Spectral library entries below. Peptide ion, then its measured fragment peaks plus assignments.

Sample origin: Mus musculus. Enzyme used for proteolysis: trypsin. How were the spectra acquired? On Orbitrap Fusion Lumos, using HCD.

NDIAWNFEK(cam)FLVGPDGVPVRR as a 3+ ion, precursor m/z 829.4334
120.080 (22) [immonium F]
129.102 (7)
136.075 (9)
144.080 (17)
147.113 (6)
155.081 (6)
157.133 (25)
159.091 (10) [immonium W]
171.090 (7)
175.119 (12) [y1]
184.072 (6)
185.128 (15)
186.127 (7)
201.121 (5)
202.082 (11) [a2]
217.083 (11)
219.149 (8)
230.077 (45) [b2]
247.144 (7)
248.156 (6)
254.149 (5) [VGP internal]
272.165 (9)
286.116 (8)
304.114 (6)
315.166 (11) [a3]
326.136 (5) [b3-NH3]
328.160 (5)
342.217 (10) [y6^2]
343.160 (31) [b3]
344.156 (5)
395.229 (7)
414.192 (12) [b4]
433.196 (6)
442.190 (7)
443.199 (6)
462.232 (5) [FEK(cam) internal]
476.768 (8) [y9^2]
513.231 (6)
514.236 (6)
527.330 (7) [y4]
532.248 (5)
533.267 (5)
543.315 (5)
579.321 (7)
585.281 (5)
645.319 (5)
656.372 (5) [y12^2]
664.336 (6)
670.337 (7)
680.339 (39)
681.345 (60)
682.344 (70)
683.372 (46)
692.045 (5)
715.722 (6)
748.932 (8) [y13^2]
749.431 (9) [y13^2+i]
786.427 (9)
793.409 (6)
794.426 (11)
795.423 (12)
813.448 (7) [y14^2]
813.959 (8)
818.405 (5)
867.941 (6)
886.990 (15) [y15^2]
887.488 (22) [y15^2+i]
888.421 (7)
889.437 (7)
935.495 (18) [y9-NH3]
941.486 (9)
942.494 (13)
944.009 (34) [y16^2]
944.507 (46) [y16^2+i]
949.487 (7)
952.502 (6)
996.555 (10)
1002.490 (5)
1012.525 (14)
1013.528 (25)
1014.529 (29)
1023.522 (6)
1028.530 (5) [y17-NH3^2]
1037.044 (40) [y17^2]
1037.548 (71) [y17^2+i]
1064.049 (8) [y18-NH3^2]
1072.559 (50) [y18^2]
1073.069 (100) [y18^2+i]
1078.064 (6)
1113.582 (6)
1129.098 (7) [y19^2]
1129.608 (18) [y19^2+i]
1147.596 (5) [b20-H2O^2]
1169.615 (8)
1170.612 (12)
1171.598 (5)
1256.648 (7)
1257.644 (13)
1386.688 (5)
1473.719 (8)
Confidence in the match: strong, 90%

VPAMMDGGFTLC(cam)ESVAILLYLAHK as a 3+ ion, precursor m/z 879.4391
120.080 (76) [immonium F]
133.043 (17) [immonium C(cam)]
136.075 (40) [immonium Y]
157.133 (12)
165.102 (29)
178.337 (19)
185.128 (17)
199.071 (17)
209.102 (21)
217.083 (19)
235.108 (17)
242.151 (20)
249.162 (13)
258.108 (26)
259.108 (15)
266.160 (12) [y2-H2O]
270.181 (13)
276.134 (48)
277.151 (14)
284.173 (27) [y2]
288.120 (33)
290.080 (18)
345.175 (17)
348.193 (15) [YLA internal]
355.210 (72) [y3]
359.104 (24)
364.153 (15)
371.193 (17)
411.695 (14)
442.223 (12)
468.285 (33) [y4]
476.222 (14)
495.214 (14)
504.227 (18)
530.243 (12) [b5]
539.328 (22)
546.236 (17)
547.258 (19)
573.272 (16)
595.275 (14)
602.295 (16)
617.347 (16)
620.302 (39)
631.356 (30) [y5]
645.301 (12)
658.311 (14)
660.305 (16)
691.343 (13)
699.363 (35)
705.310 (15)
709.844 (12)
723.327 (13)
733.347 (12)
734.355 (13)
739.370 (14)
744.437 (35) [y6]
751.350 (20)
789.360 (12)
795.404 (21)
804.384 (17)
805.369 (17)
812.439 (17)
822.384 (35)
857.521 (52) [y7]
890.398 (15)
906.394 (24) [b9]
926.479 (26)
927.506 (12)
935.453 (14)
964.520 (14)
970.602 (35) [y8]
971.587 (15)
989.441 (29) [b10-H2O]
1007.431 (35) [b10]
1027.527 (34)
1038.499 (13)
1041.640 (57) [y9]
1102.494 (17) [b11-H2O]
1120.524 (39) [b11]
1135.589 (22)
1140.725 (14) [y10]
1142.559 (34)
1227.746 (25) [y11]
1228.710 (16)
1271.594 (42)
1273.570 (16)
1356.787 (13) [y12]
1418.665 (56)
1419.666 (66)
1478.610 (21) [b14-H2O]
1479.591 (16)
1516.782 (15)
1517.807 (12)
1531.735 (12)
1532.741 (21)
1588.775 (81)
1589.775 (100)
1687.843 (30)
1688.847 (35)
1801.913 (12)
Confidence in the match: strong, 90%